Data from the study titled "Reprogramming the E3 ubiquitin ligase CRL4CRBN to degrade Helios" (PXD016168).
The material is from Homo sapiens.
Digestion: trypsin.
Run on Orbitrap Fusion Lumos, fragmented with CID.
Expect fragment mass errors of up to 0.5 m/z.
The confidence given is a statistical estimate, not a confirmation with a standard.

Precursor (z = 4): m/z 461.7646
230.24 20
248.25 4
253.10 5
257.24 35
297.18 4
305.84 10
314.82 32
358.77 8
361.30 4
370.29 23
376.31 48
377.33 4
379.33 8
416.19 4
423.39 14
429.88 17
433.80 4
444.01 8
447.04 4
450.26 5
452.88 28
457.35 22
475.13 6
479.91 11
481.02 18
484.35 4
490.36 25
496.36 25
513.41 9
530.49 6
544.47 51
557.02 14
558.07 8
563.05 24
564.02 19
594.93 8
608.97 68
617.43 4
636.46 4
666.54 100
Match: [TMT6plex]-K[TMT6plex]EELEEDHK[TMT6plex] - very high, 99%
Calculated mass: 1843.0296 Da | Matched intensity: 65% | Cleavages seen: 7 of 8 | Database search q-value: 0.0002 | Observed mass: 1843.029 Da | Order not shown by the fragments: K1-E2
Assignments:
230.24 20 ?
248.25 4 ?
253.10 5 ?
257.24 35 y2^2
297.18 4 ?
305.84 10 ?
314.82 32 y3^2
358.77 8 b2^2
361.30 4 ?
370.29 23 y4-H2O^2
376.31 48 y1
377.33 4 y1 M+1
379.33 8 y4^2
416.19 4 ?
423.39 14 b3^2
429.88 17 ?
433.80 4 ?
444.01 8 y5^2
447.04 4 ?
450.26 5 ?
452.88 28 ?
457.35 22 p-H2O^4
475.13 6 ?
479.91 11 b4^2
481.02 18 ?
484.35 4 ?
490.36 25 ?
496.36 25 y2-NH3
513.41 9 y2
530.49 6 ?
544.47 51 b5^2
557.02 14 ?
558.07 8 ?
563.05 24 ?
564.02 19 ?
594.93 8 ?
608.97 68 b6^2
617.43 4 ?
636.46 4 ?
666.54 100 b7^2